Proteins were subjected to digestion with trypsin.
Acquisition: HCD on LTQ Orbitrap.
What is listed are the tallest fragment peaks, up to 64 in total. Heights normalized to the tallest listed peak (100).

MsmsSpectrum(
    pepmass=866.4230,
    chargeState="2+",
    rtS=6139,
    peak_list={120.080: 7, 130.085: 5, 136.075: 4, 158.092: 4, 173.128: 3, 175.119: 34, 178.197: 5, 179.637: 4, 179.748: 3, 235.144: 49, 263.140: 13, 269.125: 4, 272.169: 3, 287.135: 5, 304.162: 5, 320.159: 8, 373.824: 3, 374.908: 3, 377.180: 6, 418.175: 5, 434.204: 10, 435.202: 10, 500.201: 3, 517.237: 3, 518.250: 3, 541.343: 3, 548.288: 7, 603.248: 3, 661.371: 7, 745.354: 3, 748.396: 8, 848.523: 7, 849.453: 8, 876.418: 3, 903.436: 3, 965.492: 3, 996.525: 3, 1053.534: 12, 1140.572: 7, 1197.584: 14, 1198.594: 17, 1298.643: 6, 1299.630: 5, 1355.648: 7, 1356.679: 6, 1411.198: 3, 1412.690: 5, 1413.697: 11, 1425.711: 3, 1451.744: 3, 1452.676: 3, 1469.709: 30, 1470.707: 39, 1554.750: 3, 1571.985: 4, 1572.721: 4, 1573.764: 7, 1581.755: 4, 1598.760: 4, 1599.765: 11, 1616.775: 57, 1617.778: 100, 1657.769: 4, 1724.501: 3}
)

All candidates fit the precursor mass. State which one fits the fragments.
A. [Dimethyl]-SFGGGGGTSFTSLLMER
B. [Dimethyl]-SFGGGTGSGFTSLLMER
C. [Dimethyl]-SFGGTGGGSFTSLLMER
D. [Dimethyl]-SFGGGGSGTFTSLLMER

Option B.

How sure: 90%
Marked peaks: 175.119 -> y1, 304.162 -> y2, 435.202 -> y3, 548.288 -> y4, 661.371 -> y5, 748.396 -> y6, 849.453 -> y7, 996.525 -> y8, 1053.534 -> y9, 1140.572 -> y10, 1197.584 -> y11, 1298.643 -> y12, 1355.648 -> y13, 1412.690 -> y14, 1469.709 -> y15, 1616.775 -> y16, 263.140 -> b2, 320.159 -> b3, 377.180 -> b4, 434.204 -> b5, 158.092 -> y1-NH3, 287.135 -> y2-NH3, 418.175 -> y3-NH3, 1452.676 -> y15-NH3, 1598.760 -> y16-H2O, 1599.765 -> y16-NH3, 517.237 -> b6-H2O, 235.144 -> a2, 120.080 -> imm. F, 1198.594 -> y11 13C, 1470.707 -> y15 13C, 1617.778 -> y16 13C